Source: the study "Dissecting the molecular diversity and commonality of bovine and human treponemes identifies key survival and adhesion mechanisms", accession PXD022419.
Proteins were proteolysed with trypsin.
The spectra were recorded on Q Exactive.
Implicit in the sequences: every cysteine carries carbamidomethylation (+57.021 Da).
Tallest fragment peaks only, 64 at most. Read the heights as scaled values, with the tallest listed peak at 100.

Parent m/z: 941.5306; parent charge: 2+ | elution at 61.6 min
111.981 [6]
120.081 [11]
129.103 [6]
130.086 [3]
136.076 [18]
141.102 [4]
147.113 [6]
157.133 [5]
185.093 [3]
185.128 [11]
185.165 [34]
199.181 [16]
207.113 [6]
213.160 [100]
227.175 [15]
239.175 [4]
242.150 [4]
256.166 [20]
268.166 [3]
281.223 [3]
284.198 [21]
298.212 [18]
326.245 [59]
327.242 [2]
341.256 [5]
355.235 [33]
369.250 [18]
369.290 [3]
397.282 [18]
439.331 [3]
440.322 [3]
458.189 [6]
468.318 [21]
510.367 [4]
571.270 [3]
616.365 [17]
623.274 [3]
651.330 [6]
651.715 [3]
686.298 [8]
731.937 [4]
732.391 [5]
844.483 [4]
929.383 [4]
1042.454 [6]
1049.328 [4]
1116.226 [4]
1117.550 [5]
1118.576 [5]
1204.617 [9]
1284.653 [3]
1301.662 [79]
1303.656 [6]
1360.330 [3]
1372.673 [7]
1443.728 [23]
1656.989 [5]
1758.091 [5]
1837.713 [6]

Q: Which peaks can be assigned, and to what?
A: y1-H2O = 129.103, y1-NH3 = 130.086, y1 = 147.113, internal IA-CO = 157.133, internal PS = 185.093, internal IA = 185.128, a2 = 185.165, internal LI-CO = 199.181, b2 = 213.160, internal LI = 227.175, internal IAA = 256.166, internal LIA = 298.212, b3 = 326.245, internal LIAA = 369.250, internal VLIA = 397.282, b4 = 439.331, internal PSGSE = 458.189, b5 = 510.367, internal PSGSEL = 571.270, y5 = 616.365, y12^2 = 651.330, y7 = 844.483, y11 = 1204.617, y12-NH3 = 1284.653, y12 = 1301.662, y13 = 1372.673, y14 = 1443.728

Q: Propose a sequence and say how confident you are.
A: IVLIAAPSGSELDENLLK
Assignment confidence: very strong